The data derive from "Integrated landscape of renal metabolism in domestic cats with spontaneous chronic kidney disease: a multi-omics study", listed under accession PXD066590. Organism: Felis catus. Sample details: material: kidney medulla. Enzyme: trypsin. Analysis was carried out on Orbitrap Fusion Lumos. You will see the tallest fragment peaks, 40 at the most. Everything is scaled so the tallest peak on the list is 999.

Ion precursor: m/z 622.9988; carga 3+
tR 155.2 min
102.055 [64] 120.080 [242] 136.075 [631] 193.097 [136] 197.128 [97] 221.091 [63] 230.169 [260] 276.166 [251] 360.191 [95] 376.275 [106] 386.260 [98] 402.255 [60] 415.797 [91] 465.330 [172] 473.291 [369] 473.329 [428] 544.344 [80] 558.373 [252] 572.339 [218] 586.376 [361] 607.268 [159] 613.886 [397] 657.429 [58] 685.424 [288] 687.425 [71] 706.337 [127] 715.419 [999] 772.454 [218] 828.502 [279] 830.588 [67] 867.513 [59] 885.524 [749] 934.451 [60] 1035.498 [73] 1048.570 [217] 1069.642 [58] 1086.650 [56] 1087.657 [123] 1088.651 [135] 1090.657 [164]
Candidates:
1. [TMT6plex]-VGWIFTDLVSEDTR - almost certain
Modified residues: a TMT 6/10/11-plex tag on the N-terminus; Calculated mass: 1865.9726 Da; Precursor mass error: +1.0 ppm; Cleavages seen: 9 of 13; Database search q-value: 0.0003; From protein: NPL4 homolog, ubiquitin recognition factor (NPLOC4, A0ABI7ZIV0); Protein positions: 378-391; Taxon: Felis catus; Observed mass: 1865.975 Da; Order not shown by the fragments: V1-G2, S10-D12, T13-R14
Annotated peaks:
102.055 [64][imm E] 120.080 [242][imm F] 136.075 [631][unassigned] 193.097 [136][unassigned] 197.128 [97][unassigned] 221.091 [63][unassigned] 230.169 [260][intact tag] 276.166 [251][y2] 360.191 [95][unassigned] 376.275 [106][unassigned] 386.260 [98][b2] 402.255 [60][unassigned] 415.797 [91][unassigned] 465.330 [172][unassigned] 473.291 [369][unassigned] 473.329 [428][unassigned] 544.344 [80][a3] 558.373 [252][unassigned] 572.339 [218][b3] 586.376 [361][unassigned] 607.268 [159][y5] 613.886 [397][unassigned] 657.429 [58][a4] 685.424 [288][b4] 687.425 [71][unassigned] 706.337 [127][y6] 715.419 [999][unassigned] 772.454 [218][unassigned] 828.502 [279][unassigned] 830.588 [67][unassigned] 867.513 [59][unassigned] 885.524 [749][unassigned] 934.451 [60][y8] 1035.498 [73][y9] 1048.570 [217][b7] 1069.642 [58][unassigned] 1086.650 [56][unassigned] 1087.657 [123][unassigned] 1088.651 [135][unassigned] 1090.657 [164][unassigned]